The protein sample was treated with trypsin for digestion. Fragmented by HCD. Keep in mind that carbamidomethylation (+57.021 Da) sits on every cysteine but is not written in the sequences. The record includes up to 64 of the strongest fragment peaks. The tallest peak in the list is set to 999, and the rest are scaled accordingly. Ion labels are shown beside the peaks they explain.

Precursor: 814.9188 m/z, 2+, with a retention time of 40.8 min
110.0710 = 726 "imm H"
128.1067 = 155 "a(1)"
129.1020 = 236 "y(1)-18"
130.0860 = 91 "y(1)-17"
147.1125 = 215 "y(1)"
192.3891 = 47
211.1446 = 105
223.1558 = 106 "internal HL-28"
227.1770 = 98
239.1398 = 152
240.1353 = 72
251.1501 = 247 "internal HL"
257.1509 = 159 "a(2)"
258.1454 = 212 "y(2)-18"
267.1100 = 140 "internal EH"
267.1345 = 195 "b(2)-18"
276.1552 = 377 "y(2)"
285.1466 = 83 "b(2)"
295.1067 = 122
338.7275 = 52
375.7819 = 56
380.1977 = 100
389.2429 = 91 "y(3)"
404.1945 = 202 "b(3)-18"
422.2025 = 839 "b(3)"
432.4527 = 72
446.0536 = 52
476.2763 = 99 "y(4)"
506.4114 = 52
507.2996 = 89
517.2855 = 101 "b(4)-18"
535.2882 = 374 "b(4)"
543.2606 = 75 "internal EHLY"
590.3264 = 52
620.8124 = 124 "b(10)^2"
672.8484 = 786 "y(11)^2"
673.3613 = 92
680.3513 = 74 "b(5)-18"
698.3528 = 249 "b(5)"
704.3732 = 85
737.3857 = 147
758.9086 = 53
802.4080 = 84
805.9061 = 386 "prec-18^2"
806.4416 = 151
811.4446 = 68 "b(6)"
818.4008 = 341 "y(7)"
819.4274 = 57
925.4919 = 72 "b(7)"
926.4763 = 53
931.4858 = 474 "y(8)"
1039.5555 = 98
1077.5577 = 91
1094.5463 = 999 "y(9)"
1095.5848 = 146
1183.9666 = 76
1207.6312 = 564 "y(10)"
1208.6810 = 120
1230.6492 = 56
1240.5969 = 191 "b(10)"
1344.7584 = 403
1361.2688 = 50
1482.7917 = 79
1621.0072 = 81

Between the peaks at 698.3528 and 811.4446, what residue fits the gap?
Peak-to-peak difference 113.0918; matches leucine or isoleucine (L/I), residue mass 113.0841.

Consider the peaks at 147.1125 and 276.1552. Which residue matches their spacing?
Difference 129.0427, in line with glutamate (E) (residue mass 129.0426).

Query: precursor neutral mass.
Neutral mass: 1627.823 Da; formula: (m/z − 1.00728) × 2.

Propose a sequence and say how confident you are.
  [+42.0106]-LEHLYLNNNSIEK - high

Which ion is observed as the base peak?
At m/z 1094.5463 the ion is y(9), which denotes the last 9 residues (YLNNNSIEK), charge 1+.